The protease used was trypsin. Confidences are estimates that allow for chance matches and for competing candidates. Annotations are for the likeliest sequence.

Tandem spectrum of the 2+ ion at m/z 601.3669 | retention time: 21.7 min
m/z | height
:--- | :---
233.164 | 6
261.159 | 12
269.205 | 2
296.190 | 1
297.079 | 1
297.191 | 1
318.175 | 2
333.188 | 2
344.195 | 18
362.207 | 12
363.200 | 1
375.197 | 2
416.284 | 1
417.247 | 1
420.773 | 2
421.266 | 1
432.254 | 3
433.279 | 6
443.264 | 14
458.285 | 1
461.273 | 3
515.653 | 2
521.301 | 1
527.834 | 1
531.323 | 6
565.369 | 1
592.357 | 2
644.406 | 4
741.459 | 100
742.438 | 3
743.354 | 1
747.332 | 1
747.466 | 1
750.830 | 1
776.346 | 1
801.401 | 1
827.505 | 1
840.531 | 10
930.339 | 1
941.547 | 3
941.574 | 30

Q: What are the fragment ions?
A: 233.164 a2; 261.159 b2; 333.188 y3; 344.195 b3-H2O; 362.207 b3; 420.773 y8 2+; 432.254 y4; 433.279 a4; 443.264 b4-H2O; 461.273 b4; 527.834 y10 2+; 531.323 y5; 592.357 precursor-H2O 2+; 644.406 y6; 741.459 y7; 840.531 y8; 941.574 y9

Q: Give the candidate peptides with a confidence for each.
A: {"FITVPLVVASR": "99%"}

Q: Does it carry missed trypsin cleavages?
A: None.

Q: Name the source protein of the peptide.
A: Uncharacterized protein YHR202W (YHR202W, P38887), residues 448 to 458.

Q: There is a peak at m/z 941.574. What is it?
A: The peak at m/z 941.574 is the ion y9, which here means the last 9 residues (TVPLVVASR), charge 1+.

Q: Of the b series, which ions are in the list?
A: b2, b3 and b4.